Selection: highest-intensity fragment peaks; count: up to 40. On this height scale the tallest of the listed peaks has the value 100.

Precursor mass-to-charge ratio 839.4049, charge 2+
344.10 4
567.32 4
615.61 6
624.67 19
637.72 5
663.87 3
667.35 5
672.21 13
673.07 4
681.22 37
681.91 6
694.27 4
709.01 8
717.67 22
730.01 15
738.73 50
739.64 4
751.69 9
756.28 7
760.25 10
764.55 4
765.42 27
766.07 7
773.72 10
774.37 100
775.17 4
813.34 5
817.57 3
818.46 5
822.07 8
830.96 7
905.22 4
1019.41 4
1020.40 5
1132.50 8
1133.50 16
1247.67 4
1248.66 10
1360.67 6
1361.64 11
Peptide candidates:
1) SDNK[TMT6plex]DDDIDIDAI: 98%
Modified residues: a TMT 6/10/11-plex tag on K4
Elemental formula: C66[13C]4H113N16[15N]O30
Calculated monoisotopic mass: 1676.7944 Da
Mass error: +0.5 ppm
Intensity explained: 54%
Backbone bonds with an ion: 7 of 12
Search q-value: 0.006
Source protein: Eukaryotic translation initiation factor 5 (EIF5, P55010)
Taxon: Homo sapiens
Observed mass: 1676.795 Da
Order not shown by the fragments: S1-N3, K4-D6, D11-A12
Annotated peaks: 774.37 -> y7+, 738.73 -> y11++ or b11++, 681.22 -> y10++ or b10++, 624.67 -> b9++, 1361.64 -> y10+, 773.72 -> b12++, 1132.50 -> b8+, 756.28 -> y7-H2O+, 1360.67 -> b10+, 1247.67 -> b9+, 1019.41 -> b7+, 775.17 -> y7+ M+1

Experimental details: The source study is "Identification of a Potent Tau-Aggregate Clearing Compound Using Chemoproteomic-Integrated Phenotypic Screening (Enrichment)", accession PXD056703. Biological source: Homo sapiens. Experimental condition: strain: SH-SY5Y; material: cell lysate; extract: streptavidin enrichment of probe-labelled proteins. Digestion: trypsin. Acquisition: CID on Orbitrap Fusion Lumos. Fragment m/z values are accurate only to about 0.5.